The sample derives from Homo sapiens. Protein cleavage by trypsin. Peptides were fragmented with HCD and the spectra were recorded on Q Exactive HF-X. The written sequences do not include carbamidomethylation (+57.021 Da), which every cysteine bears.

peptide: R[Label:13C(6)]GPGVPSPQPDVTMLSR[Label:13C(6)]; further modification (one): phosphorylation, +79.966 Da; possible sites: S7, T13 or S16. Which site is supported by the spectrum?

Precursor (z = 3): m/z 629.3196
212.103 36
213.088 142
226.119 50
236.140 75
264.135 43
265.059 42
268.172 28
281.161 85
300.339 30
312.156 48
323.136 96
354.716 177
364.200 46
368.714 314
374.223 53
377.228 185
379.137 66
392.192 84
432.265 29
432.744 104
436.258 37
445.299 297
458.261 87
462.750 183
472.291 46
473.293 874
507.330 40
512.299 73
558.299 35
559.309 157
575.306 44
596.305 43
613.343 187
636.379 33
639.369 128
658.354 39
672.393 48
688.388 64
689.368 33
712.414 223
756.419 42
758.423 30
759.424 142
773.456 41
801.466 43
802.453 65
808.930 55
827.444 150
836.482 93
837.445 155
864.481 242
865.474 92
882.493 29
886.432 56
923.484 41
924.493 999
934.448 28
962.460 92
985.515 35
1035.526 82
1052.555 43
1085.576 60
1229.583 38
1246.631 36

The site of modification is S7; the peptide is R[Label:13C(6)]GPGVPS[Phospho]PQPDVTMLSR[Label:13C(6)]. Placement on S7 fits y5 at 613.343, y6 at 712.414 and y8 at 924.493; placement on T13 does not. The observation of y5 at 613.343, y6 at 712.414 and y8 at 924.493 is consistent with S7 and inconsistent with S16.

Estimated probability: 0.99
Explained peaks:
| m/z | ion |
|---|---|
| 212.103 | internal GPG |
| 213.088 | internal PD |
| 226.119 | internal PQ |
| 265.059 | internal PS[Phospho] |
| 268.172 | y2 |
| 312.156 | internal PDV |
| 368.714 | b8-H3PO4 2+ |
| 374.223 | b4 |
| 432.744 | b9-H3PO4 2+ |
| 445.299 | a5 |
| 462.750 | y8 2+ |
| 473.293 | b5 |
| 512.299 | y4 |
| 575.306 | y10 2+ |
| 613.343 | y5 |
| 639.369 | b7-H3PO4 |
| 712.414 | y6 |
| 827.444 | y7 |
| 864.481 | b9-H3PO4 |
| 924.493 | y8 |
| 962.460 | b9 |
| 1035.526 | y9-NH3 |
| 1052.555 | y9 |